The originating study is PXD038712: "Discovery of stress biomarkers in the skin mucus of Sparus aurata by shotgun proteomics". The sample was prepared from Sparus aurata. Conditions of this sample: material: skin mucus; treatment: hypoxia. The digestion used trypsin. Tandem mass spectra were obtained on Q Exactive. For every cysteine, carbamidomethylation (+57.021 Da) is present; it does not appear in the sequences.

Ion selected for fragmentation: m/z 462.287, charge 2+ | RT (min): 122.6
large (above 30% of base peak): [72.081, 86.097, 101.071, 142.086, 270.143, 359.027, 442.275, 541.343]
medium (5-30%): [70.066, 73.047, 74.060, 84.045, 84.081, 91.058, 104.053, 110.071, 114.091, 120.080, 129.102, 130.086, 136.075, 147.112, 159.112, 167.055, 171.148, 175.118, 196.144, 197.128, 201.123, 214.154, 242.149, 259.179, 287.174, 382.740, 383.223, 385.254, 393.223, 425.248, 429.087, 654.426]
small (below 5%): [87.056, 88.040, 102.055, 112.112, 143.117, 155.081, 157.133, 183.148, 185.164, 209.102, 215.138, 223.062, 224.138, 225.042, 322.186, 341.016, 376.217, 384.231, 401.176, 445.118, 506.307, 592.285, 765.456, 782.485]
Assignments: 70.066 immonium P; 72.081 immonium V; 84.045 immonium Q-NH3; 86.097 immonium L/I; 101.071 immonium Q; 114.091 a1; 142.086 b1; 155.081 int GP; 175.118 y1; 242.149 a2; 270.143 b2; 383.223 b3; 385.254 y3; 425.248 y4-NH3; 442.275 y4; 541.343 y5; 654.426 y6; 765.456 y7-NH3; 782.485 y7
Possible sequences:
- [Acetyl]-VQLVGPLR (99%)
Mods: acetylation on the N-terminus
Monoisotopic mass: 922.5600 Da
Matched intensity: 55%
Backbone bonds with an ion: 6 of 7
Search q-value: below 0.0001
Species: Sparus aurata
Observed mass: 922.559 Da